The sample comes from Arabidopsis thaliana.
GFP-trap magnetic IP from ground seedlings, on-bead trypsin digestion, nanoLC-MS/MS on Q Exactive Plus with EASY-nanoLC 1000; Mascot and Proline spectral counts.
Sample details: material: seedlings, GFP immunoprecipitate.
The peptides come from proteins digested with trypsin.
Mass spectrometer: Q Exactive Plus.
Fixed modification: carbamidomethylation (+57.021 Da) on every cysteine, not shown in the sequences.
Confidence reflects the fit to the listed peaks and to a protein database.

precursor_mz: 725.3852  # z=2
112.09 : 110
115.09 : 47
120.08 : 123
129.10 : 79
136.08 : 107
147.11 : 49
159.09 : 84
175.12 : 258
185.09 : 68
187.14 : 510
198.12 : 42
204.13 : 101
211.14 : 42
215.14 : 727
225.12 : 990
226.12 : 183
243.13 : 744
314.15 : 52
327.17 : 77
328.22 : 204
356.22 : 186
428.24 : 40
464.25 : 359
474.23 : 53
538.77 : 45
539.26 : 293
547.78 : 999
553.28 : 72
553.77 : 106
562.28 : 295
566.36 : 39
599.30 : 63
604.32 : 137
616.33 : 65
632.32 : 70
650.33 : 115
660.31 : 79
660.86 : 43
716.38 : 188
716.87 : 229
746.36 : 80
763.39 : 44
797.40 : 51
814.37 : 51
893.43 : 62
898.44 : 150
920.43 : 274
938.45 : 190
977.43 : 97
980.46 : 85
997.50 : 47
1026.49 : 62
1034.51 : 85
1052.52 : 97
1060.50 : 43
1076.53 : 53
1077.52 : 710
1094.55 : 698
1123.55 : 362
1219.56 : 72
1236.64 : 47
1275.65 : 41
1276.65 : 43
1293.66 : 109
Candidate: (ac)-SLIPSFFGNNRR, probability 99%
Elemental formula: C65H100N20O18; Theoretical neutral mass: 1448.7524 Da; Precursor mass error: +2.3 ppm; Bonds covered: 7 of 11; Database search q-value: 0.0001; Measured neutral mass: 1448.756 Da; Residues the ladder does not order: S5-F6, G8-R11
Labelled peaks: 112.09 [imm(R-NH3)], 120.08 [imm(F)], 175.12 [y_1+], 185.09 [internal PS], 211.14 [internal IP], 215.14 [a_2+], 225.12 [b_2-H2O+], 243.13 [b_2+], 328.22 [a_3+], 356.22 [b_3+], 428.24 [y_3-NH3+], 538.77 [y_9-H2O++], 539.26 [y_9-NH3++], 547.78 [y_9++], 599.30 [y_5-NH3+], 604.32 [y_10++], 616.33 [y_5+], 660.86 [y_11++], 716.38 [precursor-H2O++], 716.87 [precursor-NH3++], 746.36 [y_6-NH3+], 763.39 [y_6+], 893.43 [y_7-NH3+], 980.46 [y_8-NH3+], 997.50 [y_8+], 1076.53 [y_9-H2O+], 1077.52 [y_9-NH3+], 1094.55 [y_9+], 1275.65 [b_11+], 1276.65 [b_11+ 13C]
Another precursor seems to contribute: TLLPQTFWPYGK [z=2] - 147.11 [y_1+], 204.13 [y_2+], 464.25 [y_4+], 650.33 [y_5+], 898.44 [y_7+], 1123.55 [y_9+], 1236.64 [y_10+]